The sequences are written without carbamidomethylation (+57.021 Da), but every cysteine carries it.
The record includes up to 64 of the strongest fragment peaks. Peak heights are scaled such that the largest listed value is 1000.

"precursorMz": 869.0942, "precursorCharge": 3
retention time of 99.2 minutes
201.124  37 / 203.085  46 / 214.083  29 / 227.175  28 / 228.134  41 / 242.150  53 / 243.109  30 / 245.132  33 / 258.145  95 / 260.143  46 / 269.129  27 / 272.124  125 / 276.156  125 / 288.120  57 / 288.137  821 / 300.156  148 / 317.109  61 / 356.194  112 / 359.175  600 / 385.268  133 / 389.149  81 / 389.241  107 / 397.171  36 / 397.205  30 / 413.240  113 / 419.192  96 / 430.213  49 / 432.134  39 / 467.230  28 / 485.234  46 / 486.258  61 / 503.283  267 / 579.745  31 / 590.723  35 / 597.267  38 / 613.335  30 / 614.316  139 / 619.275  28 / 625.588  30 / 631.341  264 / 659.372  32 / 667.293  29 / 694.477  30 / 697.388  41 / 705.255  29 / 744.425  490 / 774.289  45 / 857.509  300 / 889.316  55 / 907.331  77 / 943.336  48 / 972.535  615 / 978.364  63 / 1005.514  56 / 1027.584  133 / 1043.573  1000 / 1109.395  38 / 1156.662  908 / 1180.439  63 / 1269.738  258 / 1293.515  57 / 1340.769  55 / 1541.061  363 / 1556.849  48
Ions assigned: [(276.16, "y2"), (389.24, "y3"), (503.28, "y4"), (631.34, "y5"), (744.43, "y6"), (857.51, "y7"), (972.54, "y8"), (1043.57, "y9"), (1156.66, "y10"), (1269.74, "y11"), (1340.77, "y12"), (1556.85, "y14"), (288.14, "b2"), (359.18, "b3"), (430.21, "b4"), (258.15, "y2-H2O"), (486.26, "y4-NH3"), (613.34, "y5-H2O"), (614.32, "y5-NH3"), (260.14, "a2"), (203.09, "int(MA)"), (227.18, "int(IL)"), (228.13, "int(NL)"), (242.15, "int(IQ)"), (243.11, "int(QN)"), (288.12, "int(TDA)"), (300.16, "int(DAI)"), (317.11, "int(DSN)"), (356.19, "int(IQN)"), (389.15, "int(MAAD)"), (413.24, "int(DAIL)"), (432.13, "int(DSND)"), (485.23, "int(QNLE)")]
Potential peptides:
1) (+43.01)-IMAADSNDSTTDAILADIIQNLEK | 0.85
Calculated mass: 2604.2589 Da; Mass error: +0.7 ppm; Intensity explained: 79%; Backbone bonds with an ion: 15 of 23; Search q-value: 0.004; Source protein: Antigen TyF1 (FUT82_14230, A0A0B7GSH7); Protein positions: 112-135; Residues whose order the peaks leave open: I1-M2, D5-T10, T11-D12, E23-K24

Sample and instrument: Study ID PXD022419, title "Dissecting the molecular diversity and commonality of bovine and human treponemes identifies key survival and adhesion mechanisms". Sample conditions: organism: Treponema phagedenis; material: cell pellet. Proteolysis was carried out with trypsin. Run on Q Exactive.